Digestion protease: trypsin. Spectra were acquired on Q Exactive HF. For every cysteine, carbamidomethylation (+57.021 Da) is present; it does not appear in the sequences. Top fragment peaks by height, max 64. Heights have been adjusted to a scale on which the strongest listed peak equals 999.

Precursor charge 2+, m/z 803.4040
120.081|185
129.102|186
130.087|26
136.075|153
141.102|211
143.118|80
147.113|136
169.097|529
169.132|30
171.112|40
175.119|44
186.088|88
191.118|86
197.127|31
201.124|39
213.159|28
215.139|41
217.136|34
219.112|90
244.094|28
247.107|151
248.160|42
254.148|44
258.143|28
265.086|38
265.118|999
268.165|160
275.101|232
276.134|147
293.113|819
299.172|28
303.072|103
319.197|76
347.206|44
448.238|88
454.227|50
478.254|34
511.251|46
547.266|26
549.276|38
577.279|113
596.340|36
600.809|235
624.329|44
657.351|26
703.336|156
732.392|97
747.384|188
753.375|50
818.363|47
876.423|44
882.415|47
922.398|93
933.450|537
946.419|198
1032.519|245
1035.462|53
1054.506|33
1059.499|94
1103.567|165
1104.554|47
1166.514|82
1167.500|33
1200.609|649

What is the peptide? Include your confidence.
EYIPAVGEGIEEATK
P(correct): 99%

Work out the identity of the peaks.
y_1-H2O	129.102
y_1-NH3	130.087
imm Y	136.075
PA-CO internal	141.102
AV-CO internal	143.118
y_1	147.113
PA internal	169.097
AV internal	171.112
GEG internal	244.094
y_2	248.160
a_2	265.118
PAV internal	268.165
b_2-H2O	275.101
b_2	293.113
y_3	319.197
y_4	448.238
PAVGE internal	454.227
PAVGEG internal	511.251
y_5	577.279
y_12++	600.809
y_13++	657.351
y_7	747.384
y_8	876.423
y_9	933.450
y_10	1032.519
y_11	1103.567
y_11 13C	1104.554
y_12	1200.609